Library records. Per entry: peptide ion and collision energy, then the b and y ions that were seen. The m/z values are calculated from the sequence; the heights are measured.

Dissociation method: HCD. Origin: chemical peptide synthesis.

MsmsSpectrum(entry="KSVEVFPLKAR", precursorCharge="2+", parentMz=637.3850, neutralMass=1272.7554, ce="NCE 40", mz_array=[175.119, 216.134, 246.156, 292.698, 315.203, 366.232, 374.251, 444.245, 480.287, 487.335, 543.314, 550.329, 584.388, 731.456, 830.525, 959.567, 1058.636, 1145.668], intensity_array=[0.82, 0.12, 0.14, 0.09, 0.09, 0.04, 0.09, 0.07, 0.04, 0.04, 0.07, 0.05, 1.00, 0.86, 0.66, 0.66, 0.41, 0.64], annotation=["y1", "b2", "y2", "y5(2+)", "b3", "y6(2+)", "y3", "b4", "y8(2+)", "y4", "b5", "b10(2+)", "y5", "y6", "y7", "y8", "y9", "y10"])

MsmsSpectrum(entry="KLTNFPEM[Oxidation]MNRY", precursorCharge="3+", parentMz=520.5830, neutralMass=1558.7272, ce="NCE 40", mz_array=[182.081, 242.186, 338.182, 343.234, 452.225, 457.277, 478.702, 489.242, 583.266, 604.345, 730.301, 830.441, 956.396], intensity_array=[1.00, 0.13, 0.09, 0.07, 0.29, 0.16, 0.12, 0.03, 0.55, 0.44, 0.23, 0.12, 0.05], annotation=["y1", "b2", "y2", "b3", "y3", "b4", "y7(2+)", "b8(2+)", "y4", "b5", "y5", "b7", "y7"])

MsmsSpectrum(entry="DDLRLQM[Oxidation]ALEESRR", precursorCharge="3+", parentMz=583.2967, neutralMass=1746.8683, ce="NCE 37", mz_array=[175.119, 209.630, 231.061, 274.151, 338.672, 371.198, 395.214, 418.252, 430.733, 444.716, 500.246, 536.776, 547.295, 613.330, 624.822, 676.337, 741.389, 789.421, 959.461], intensity_array=[1.00, 0.83, 0.25, 0.50, 0.17, 0.25, 0.25, 0.17, 0.25, 0.25, 0.25, 0.17, 0.25, 0.17, 0.17, 0.25, 0.33, 0.08, 0.08], annotation=["y1", "y3(2+)", "b2", "y4(2+)", "y5(2+)", "b6(2+)", "y6(2+)", "y3", "y7(2+)", "b7(2+)", "b4", "b9(2+)", "y4", "b5", "y10(2+)", "y5", "b6", "y6", "b8"])

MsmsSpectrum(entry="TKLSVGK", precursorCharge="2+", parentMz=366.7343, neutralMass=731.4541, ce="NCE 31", mz_array=[147.113, 204.134, 230.150, 303.203, 316.211, 343.234, 390.235, 430.266, 503.319, 586.356, 631.414], intensity_array=[0.30, 0.68, 0.20, 0.34, 0.11, 0.10, 0.46, 0.02, 1.00, 0.02, 0.11], annotation=["y1", "y2", "b2", "y3", "y6(2+)", "b3", "y4", "b4", "y5", "b6", "y6"])

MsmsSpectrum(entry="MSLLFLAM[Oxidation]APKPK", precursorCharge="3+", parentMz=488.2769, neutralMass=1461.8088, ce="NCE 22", mz_array=[219.080, 244.166, 332.164, 344.197, 379.715, 436.257, 445.248, 469.313, 509.791, 540.350, 566.333, 592.316, 622.875, 666.391, 687.386, 705.400, 758.423, 776.438, 871.507, 1018.575], intensity_array=[0.20, 0.04, 0.13, 0.03, 0.06, 0.12, 0.05, 0.09, 0.59, 0.05, 0.52, 0.03, 0.63, 1.00, 0.06, 0.02, 0.09, 0.02, 0.04, 0.03], annotation=["b2", "y2", "b3", "y6(2+)", "y7(2+)", "y8(2+)", "b4", "y4", "y9(2+)", "y5", "y10(2+)", "b5", "y11(2+)", "y12(2+)", "y6", "b6", "y7", "b7", "y8", "y9"])

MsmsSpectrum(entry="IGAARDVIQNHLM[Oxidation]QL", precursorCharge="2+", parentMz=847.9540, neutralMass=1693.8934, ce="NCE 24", mz_array=[407.196, 644.860, 718.377, 771.382, 782.407, 791.412, 796.468, 924.526, 1038.569, 1175.628, 1288.712], intensity_array=[0.33, 0.33, 1.00, 0.17, 1.00, 0.17, 0.33, 0.17, 0.17, 0.17, 0.33], annotation=["y3", "b12(2+)", "b13(2+)", "y6", "b14(2+)", "y14(2+)", "b8", "b9", "b10", "b11", "b12"])

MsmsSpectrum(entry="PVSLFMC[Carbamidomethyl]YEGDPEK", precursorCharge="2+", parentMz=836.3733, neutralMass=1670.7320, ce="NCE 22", mz_array=[147.113, 197.128, 284.160, 373.208, 397.245, 488.235, 544.313, 545.257, 674.299, 675.353, 738.313, 787.847, 835.384, 837.362, 997.393, 1127.490, 1128.434, 1184.511, 1275.502, 1299.538, 1388.586, 1475.618, 1525.634], intensity_array=[0.10, 0.65, 0.39, 1.00, 0.43, 0.12, 0.56, 0.27, 0.18, 0.35, 0.17, 0.06, 0.14, 0.50, 0.59, 0.18, 0.81, 0.07, 0.76, 0.55, 0.18, 0.64, 0.05], annotation=["y1", "b2", "b3", "y3", "b4", "y4", "b5", "y5", "y6", "b6", "y12(2+)", "y13(2+)", "b7", "y7", "y8", "b9", "y9", "b10", "y10", "b11", "y11", "y12", "b13"])

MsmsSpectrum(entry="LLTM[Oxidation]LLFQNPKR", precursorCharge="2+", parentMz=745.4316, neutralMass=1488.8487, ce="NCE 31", mz_array=[175.119, 227.175, 303.214, 328.223, 400.267, 451.764, 475.258, 508.306, 514.310, 581.824, 588.343, 632.348, 642.368, 688.890, 701.427, 789.437, 902.521, 1015.605, 1090.597, 1263.688], intensity_array=[0.33, 0.29, 0.04, 0.15, 0.31, 0.02, 0.27, 0.04, 0.25, 0.08, 0.17, 0.46, 0.35, 0.06, 0.04, 1.00, 0.75, 0.44, 0.02, 0.15], annotation=["y1", "b2", "y2", "b3", "y3", "y7(2+)", "b4", "y8(2+)", "y4", "y9(2+)", "b5", "y10(2+)", "y5", "y11(2+)", "b6", "y6", "y7", "y8", "b9", "y10"])

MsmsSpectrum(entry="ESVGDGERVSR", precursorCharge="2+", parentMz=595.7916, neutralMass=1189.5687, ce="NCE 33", mz_array=[175.119, 217.082, 352.196, 361.219, 438.220, 487.754, 531.270, 1016.464], intensity_array=[0.18, 0.09, 1.00, 0.06, 0.05, 0.05, 0.36, 0.08], annotation=["y1", "b2", "y6(2+)", "y3", "y8(2+)", "y9(2+)", "y10(2+)", "b10"])

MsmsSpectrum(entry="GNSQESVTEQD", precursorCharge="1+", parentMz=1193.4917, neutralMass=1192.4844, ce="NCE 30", mz_array=[172.072, 262.103, 387.162, 492.194, 516.205, 591.262, 603.237, 702.305, 803.353], intensity_array=[0.19, 1.00, 0.23, 0.40, 0.65, 0.32, 0.34, 0.39, 0.26], annotation=["b2", "y2", "b4", "y4", "b5", "y5", "b6", "b7", "b8"])

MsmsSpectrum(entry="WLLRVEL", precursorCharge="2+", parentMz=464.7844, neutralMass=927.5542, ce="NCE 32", mz_array=[132.102, 300.171, 516.314, 569.356, 629.398, 668.424, 742.482, 797.467], intensity_array=[0.07, 0.07, 0.17, 0.04, 1.00, 0.01, 1.00, 0.17], annotation=["y1", "b2", "y4", "b4", "y5", "b5", "y6", "b6"])

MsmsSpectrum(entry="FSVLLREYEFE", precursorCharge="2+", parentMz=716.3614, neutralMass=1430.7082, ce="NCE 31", mz_array=[148.060, 235.108, 295.129, 334.176, 447.260, 845.488, 872.378, 985.463, 1008.551, 1098.547, 1137.594, 1197.615, 1284.647], intensity_array=[0.40, 0.25, 0.56, 0.10, 0.04, 0.11, 0.22, 0.38, 0.19, 0.43, 1.00, 0.27, 0.29], annotation=["y1", "b2", "y2", "b3", "b4", "b7", "y6", "y7", "b8", "y8", "b9", "y9", "y10"])

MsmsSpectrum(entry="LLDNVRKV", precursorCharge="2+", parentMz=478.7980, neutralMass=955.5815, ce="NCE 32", mz_array=[227.175, 246.181, 308.200, 342.202, 365.714, 402.282, 422.256, 501.351, 615.394, 711.415, 730.421, 843.505], intensity_array=[0.10, 0.02, 0.04, 0.03, 0.09, 0.06, 0.23, 0.06, 0.26, 0.01, 1.00, 0.27], annotation=["b2", "y2", "y5(2+)", "b3", "y6(2+)", "y3", "y7(2+)", "y4", "y5", "b6", "y6", "y7"])

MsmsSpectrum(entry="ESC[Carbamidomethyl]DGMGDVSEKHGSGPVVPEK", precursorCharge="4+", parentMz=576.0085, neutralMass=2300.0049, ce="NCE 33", mz_array=[147.113, 187.108, 217.082, 276.155, 334.703, 373.208, 377.113, 450.905, 472.277, 483.928, 503.769, 541.278, 549.161, 567.817, 571.345, 584.958, 603.965, 632.338, 642.307, 668.398, 675.854, 680.201, 695.651, 724.661, 725.388, 782.902, 811.413, 852.250, 869.473, 876.933, 905.444, 962.957, 1006.532, 1134.627], intensity_array=[0.20, 0.06, 0.04, 0.06, 0.05, 1.00, 0.01, 0.04, 0.14, 0.07, 0.07, 0.13, 0.04, 0.08, 0.03, 0.05, 0.08, 0.05, 0.14, 0.05, 0.37, 0.02, 0.05, 0.02, 0.19, 0.08, 0.48, 0.02, 0.15, 0.04, 0.08, 0.03, 0.11, 0.02], annotation=["y1", "y3(2+)", "b2", "y2", "y6(2+)", "y3", "b3", "y13(3+)", "y4", "y14(3+)", "y10(2+)", "y16(3+)", "b5", "y11(2+)", "y5", "y17(3+)", "y18(3+)", "y12(2+)", "y19(3+)", "y6", "y13(2+)", "b6", "y20(3+)", "y21(3+)", "y14(2+)", "y15(2+)", "y16(2+)", "b8", "y9", "y17(2+)", "y18(2+)", "y19(2+)", "y10", "y11"])